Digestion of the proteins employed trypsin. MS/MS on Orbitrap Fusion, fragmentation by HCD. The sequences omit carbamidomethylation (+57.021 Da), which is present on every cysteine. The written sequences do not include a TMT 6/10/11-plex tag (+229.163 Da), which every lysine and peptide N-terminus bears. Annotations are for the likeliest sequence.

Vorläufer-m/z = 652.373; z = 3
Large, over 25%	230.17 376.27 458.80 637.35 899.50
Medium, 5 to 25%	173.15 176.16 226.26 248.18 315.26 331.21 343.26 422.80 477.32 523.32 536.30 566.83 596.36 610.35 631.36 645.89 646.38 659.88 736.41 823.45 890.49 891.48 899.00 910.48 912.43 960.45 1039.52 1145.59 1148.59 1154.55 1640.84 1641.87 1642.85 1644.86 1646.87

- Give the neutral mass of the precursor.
  By the relation M = (m/z − 1.00728) × 3, M is 1954.097 Da.

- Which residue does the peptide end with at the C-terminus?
  It is lysine (K).

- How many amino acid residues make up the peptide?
  11 residues in total.

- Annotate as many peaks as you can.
  230.17 cleaved tag, 458.80 b4²⁺, 637.35 y3, 376.27 y1, 536.30 y2, 610.35 b7²⁺, 331.21 b1, 523.32 b5²⁺, 1039.52 y7, 910.48 y6, 659.88 b8²⁺, 646.38 precursor-H2O³⁺, 823.45 y5, 1154.55 y8, 566.83 b6²⁺, 736.41 y4

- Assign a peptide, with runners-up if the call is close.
  TLKDESSVTCK, secure, 99%

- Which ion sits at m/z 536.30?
  The ion y2 gives the peak at m/z 536.30; it corresponds to the last 2 residues (CK), charge 1+.

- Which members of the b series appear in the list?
  b1, b4, b5, b6, b7 and b8.

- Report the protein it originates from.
  Huntingtin (HTT, P42858), residues 814 to 824.

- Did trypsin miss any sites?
  1 altogether: after K3.